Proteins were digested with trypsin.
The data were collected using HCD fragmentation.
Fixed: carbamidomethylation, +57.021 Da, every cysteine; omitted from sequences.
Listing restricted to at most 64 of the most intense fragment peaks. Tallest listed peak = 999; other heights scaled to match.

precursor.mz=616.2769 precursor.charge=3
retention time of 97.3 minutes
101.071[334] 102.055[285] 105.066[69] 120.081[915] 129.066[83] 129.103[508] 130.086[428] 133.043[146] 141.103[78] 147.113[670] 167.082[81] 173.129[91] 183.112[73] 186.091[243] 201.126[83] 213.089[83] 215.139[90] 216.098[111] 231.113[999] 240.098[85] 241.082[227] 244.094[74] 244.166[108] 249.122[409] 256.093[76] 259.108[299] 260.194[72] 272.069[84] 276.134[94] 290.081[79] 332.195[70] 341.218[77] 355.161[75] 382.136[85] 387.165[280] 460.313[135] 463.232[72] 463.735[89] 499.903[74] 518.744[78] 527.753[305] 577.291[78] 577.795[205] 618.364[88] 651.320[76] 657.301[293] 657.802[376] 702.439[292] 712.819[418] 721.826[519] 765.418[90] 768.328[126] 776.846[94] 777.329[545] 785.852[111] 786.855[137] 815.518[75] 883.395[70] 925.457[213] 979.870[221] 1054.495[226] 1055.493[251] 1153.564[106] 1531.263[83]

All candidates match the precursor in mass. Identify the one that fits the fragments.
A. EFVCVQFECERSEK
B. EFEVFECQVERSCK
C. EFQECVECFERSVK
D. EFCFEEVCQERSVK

Answer: C, EFQECVECFERSVK. Totals of matched b and y ions: 2 for A, 2 for B, 12 for C and 3 for D.

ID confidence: 0.99
Ions assigned: 120.081 imm F, 147.113 y_1, 777.329 y_12-NH3(2+), 721.826 y_11(2+), 129.103 y_1-H2O, 130.086 y_1-NH3, 712.819 y_11-H2O(2+), 249.122 a_2, 657.802 y_10(2+)+i, 101.071 imm Q, 527.753 y_8(2+), 259.108 b_2-H2O, 657.301 y_10(2+), 102.055 a_1, 387.165 b_3-H2O, 1055.493 y_8+i, 1054.495 y_8, 925.457 y_7, 133.043 imm C(cam), 785.852 y_12(2+), 1153.564 y_9, 776.846 y_12-H2O(2+), 276.134 int. FQ, 765.418 y_6, 618.364 y_5, 272.069 int. EC-H2O, 290.081 int. EC, 577.291 y_9(2+), 518.744 y_8-H2O(2+), 463.232 y_7(2+)